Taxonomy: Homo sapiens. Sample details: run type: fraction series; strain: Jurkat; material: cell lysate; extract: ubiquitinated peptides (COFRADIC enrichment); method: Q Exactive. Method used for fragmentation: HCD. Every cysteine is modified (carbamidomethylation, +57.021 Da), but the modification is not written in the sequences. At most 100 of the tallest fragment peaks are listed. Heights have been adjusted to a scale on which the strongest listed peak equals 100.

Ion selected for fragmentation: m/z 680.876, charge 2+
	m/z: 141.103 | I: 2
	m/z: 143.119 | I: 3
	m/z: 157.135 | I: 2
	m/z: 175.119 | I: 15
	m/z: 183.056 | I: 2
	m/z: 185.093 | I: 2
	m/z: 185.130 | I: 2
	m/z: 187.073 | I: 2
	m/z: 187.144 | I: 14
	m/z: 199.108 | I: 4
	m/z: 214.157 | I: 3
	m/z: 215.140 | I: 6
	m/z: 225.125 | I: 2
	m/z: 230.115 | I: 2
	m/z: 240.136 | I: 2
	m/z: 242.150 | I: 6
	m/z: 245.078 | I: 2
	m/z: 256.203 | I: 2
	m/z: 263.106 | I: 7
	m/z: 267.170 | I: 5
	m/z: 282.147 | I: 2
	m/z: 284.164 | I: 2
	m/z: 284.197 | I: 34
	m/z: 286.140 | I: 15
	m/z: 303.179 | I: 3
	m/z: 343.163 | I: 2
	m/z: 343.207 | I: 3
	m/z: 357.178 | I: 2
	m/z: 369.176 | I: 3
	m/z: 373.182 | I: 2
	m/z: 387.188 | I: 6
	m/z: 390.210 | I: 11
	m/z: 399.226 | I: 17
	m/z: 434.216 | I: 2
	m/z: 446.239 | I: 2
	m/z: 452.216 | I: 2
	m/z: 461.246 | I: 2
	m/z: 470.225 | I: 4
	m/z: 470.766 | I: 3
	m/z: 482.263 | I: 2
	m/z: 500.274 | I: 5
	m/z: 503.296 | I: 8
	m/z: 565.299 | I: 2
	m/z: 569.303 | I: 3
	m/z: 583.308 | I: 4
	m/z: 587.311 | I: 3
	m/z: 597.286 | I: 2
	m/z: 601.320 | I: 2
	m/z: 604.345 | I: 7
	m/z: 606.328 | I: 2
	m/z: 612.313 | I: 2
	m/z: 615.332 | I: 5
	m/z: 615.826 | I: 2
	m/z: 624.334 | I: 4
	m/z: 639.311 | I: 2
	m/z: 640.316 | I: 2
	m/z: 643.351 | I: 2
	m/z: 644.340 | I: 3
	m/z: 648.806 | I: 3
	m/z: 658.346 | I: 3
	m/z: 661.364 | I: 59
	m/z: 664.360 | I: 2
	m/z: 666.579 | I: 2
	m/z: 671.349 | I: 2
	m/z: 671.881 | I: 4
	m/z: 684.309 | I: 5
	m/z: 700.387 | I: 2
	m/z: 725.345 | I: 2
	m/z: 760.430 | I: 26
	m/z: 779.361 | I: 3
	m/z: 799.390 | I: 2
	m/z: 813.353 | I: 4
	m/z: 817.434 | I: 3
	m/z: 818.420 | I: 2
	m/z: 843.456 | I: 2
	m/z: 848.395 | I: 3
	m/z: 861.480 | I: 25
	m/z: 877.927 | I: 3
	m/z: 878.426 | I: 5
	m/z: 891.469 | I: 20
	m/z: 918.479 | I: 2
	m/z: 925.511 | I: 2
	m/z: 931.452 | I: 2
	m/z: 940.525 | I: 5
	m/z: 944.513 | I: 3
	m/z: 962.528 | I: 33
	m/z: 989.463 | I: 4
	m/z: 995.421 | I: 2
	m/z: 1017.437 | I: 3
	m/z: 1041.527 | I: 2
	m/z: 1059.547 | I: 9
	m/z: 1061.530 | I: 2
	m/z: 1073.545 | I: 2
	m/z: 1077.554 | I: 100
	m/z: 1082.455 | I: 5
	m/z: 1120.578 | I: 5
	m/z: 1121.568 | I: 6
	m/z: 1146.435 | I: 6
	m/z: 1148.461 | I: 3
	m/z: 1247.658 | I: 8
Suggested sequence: [+42.0106]-IKDTTVGTLSQR
Confidence in the match: 0.50
Competing matches: IK[+42.0106]DTTVGTLSQR (0.45)
Positional isomers that this scan does not fully resolve.
Source protein: 26S proteasome non-ATPase regulatory subunit 7 (PSMD7, P51665) | Precursor neutral mass: 1359.737 Da
Fragment annotation (best match): 175.119 (y1); 303.179 (y2); 390.210 (y3); 503.296 (y4); 604.345 (y5); 661.364 (y6); 760.430 (y7); 861.480 (y8); 962.528 (y9); 1077.554 (y10); 284.197 (b2); 399.226 (b3); 500.274 (b4); 601.320 (b5); 700.387 (b6); 373.182 (y3-NH3); 587.311 (y5-NH3); 643.351 (y6-H2O); 644.340 (y6-NH3); 944.513 (y9-H2O); 1059.547 (y10-H2O); 267.170 (b2-NH3); 482.263 (b4-H2O); 583.308 (b5-H2O); 256.203 (a2); 187.144 (int. TL-CO); 215.140 (int. TL)